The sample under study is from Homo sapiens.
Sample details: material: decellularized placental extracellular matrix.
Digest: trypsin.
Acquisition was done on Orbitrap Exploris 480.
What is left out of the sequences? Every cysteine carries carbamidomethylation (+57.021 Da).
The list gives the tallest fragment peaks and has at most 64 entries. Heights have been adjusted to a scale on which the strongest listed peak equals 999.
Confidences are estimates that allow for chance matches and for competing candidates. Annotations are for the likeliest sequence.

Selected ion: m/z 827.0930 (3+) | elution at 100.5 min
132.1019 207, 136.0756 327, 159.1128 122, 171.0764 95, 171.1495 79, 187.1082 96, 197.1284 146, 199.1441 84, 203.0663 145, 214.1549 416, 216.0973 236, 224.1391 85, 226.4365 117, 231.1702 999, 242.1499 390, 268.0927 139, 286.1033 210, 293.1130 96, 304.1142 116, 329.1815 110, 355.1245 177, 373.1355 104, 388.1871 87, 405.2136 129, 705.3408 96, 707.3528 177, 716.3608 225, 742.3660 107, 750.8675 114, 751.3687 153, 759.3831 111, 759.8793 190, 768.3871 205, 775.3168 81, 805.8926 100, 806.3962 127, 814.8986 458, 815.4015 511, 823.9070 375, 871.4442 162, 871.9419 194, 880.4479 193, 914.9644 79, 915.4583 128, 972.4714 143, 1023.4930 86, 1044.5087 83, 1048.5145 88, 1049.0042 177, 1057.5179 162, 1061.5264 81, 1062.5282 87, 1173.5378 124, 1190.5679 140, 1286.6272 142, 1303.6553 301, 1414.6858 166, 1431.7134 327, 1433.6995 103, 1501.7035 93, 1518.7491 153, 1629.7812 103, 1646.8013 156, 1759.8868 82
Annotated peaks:
y1	132.1019
imm(Y)	136.0756
internal SV-CO	159.1128
internal VV-CO	171.1495
internal SV	187.1082
internal VV	199.1441
internal SD	203.0663
a2	214.1549
internal QS	216.0973
b2-H2O	224.1391
y2	231.1702
b2	242.1499
internal SDT-H2O	286.1033
internal YE	293.1130
internal SDT	304.1142
internal LQS	329.1815
b3-NH3	388.1871
b3	405.2136
b11-H2O(2+)	707.3528
b11(2+)	716.3608
b12-H2O(2+)	750.8675
b12-NH3(2+)	751.3687
b12(2+)	759.8793
b6-NH3	775.3168
b13-H2O(2+)	814.8986
b13-H2O(2+) 13C	815.4015
b13(2+)	823.9070
b14-H2O(2+)	871.4442
b14-NH3(2+)	871.9419
b14(2+)	880.4479
b15-H2O(2+)	914.9644
b15-NH3(2+)	915.4583
b16-H2O(2+)	972.4714
b17-NH3(2+)	1023.4930
b8-NH3	1044.5087
b8	1061.5264
b8 13C	1062.5282
b9-NH3	1173.5378
b9	1190.5679
b10-NH3	1286.6272
b10	1303.6553
b11-NH3	1414.6858
b11	1431.7134
b12	1518.7491
b13-NH3	1629.7812
b13	1646.8013
b14	1759.8868
Proposed peptide: QLYEEEIRELQSQISDTSVVL (prob. 99%)
Mods: none; Molecular formula: C107H175N27O40; Monoisotopic mass: 2478.2490 Da; Error: +3.3 ppm; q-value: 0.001; From protein: Keratin, type II cytoskeletal 8 (KRT8, P05787); Position in protein: 226-246; Peptide ends: one end was not made by the enzyme; Order taken from the database: Q1-L2, E4-R8, S15-V19